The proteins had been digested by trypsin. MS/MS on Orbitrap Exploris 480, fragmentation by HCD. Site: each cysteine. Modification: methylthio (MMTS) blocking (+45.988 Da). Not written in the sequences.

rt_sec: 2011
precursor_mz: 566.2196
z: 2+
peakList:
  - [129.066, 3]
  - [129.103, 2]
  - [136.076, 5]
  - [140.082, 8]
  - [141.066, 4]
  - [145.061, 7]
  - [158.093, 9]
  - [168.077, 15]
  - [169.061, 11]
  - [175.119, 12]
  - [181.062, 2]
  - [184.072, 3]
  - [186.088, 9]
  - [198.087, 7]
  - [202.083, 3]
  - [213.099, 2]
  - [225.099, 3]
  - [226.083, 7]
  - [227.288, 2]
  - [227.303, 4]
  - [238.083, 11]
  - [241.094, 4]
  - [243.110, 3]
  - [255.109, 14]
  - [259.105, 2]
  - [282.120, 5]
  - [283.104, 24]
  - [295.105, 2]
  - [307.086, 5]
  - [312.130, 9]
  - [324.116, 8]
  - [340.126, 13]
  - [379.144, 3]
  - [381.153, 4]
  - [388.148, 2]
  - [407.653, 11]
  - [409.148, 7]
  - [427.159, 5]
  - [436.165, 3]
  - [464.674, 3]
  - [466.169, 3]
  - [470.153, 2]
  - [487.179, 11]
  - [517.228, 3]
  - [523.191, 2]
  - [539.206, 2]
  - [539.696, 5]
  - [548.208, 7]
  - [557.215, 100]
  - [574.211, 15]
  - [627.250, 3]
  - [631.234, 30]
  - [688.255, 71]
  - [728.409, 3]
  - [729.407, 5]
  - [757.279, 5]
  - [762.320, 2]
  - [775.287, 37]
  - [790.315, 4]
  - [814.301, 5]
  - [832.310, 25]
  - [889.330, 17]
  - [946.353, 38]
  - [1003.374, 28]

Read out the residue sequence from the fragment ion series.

The precursor m/z of 566.2196 at charge 2+ translates to a neutral mass of 1130.425 Da.

y series, C-terminal end first, starting from the mass of water plus a proton (19.018):
y1 175.119: +156.101 = R
y2 324.116: +148.997 = C(+45.99)
y3 487.179: +163.063 = Y
y4 574.211: +87.032 = S
y5 631.234: +57.023 = G
y6 688.255: +57.021 = G
y7 775.287: +87.032 = S
y8 832.310: +57.023 = G
y9 889.330: +57.020 = G
y10 946.353: +57.023 = G
y11 1003.374: +57.021 = G
How far from the last y ion to MH+? 128.06 = Q

Series: b; read from: N-terminus; start: a proton (1.007):
b2 186.088: +185.081 = maybe A + N, or G + Q; order not shown
b3 243.110: +57.022 = G

Matched to QGGGGSGGSYCR, 1130.423 Da calc.

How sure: confident, 99%
Peaks accounted for:
- 136.076: Y immonium
- 145.061: internal GS
- 158.093: a2+
- 168.077: b2-H2O+
- 169.061: b2-NH3+
- 175.119: y1+
- 184.072: internal GGS-H2O
- 186.088: b2+
- 202.083: internal GGS
- 225.099: b3-H2O+
- 226.083: b3-NH3+
- 243.110: b3+
- 259.105: internal GGGS
- 282.120: b4-H2O+
- 283.104: b4-NH3+
- 307.086: y2-NH3+
- 324.116: y2+
- 340.126: b5-NH3+
- 379.144: y7-H2O++
- 388.148: y7++
- 407.653: y8-H2O++
- 427.159: b6-NH3+
- 436.165: y9-H2O++
- 464.674: y10-H2O++
- 470.153: y3-NH3+
- 487.179: y3+
- 557.215: prec-H2O++
- 574.211: y4+
- 627.250: b9-H2O+
- 631.234: y5+
- 688.255: y6+
- 757.279: y7-H2O+
- 775.287: y7+
- 790.315: b10-H2O+
- 814.301: y8-H2O+
- 832.310: y8+
- 889.330: y9+
- 946.353: y10+
- 1003.374: y11+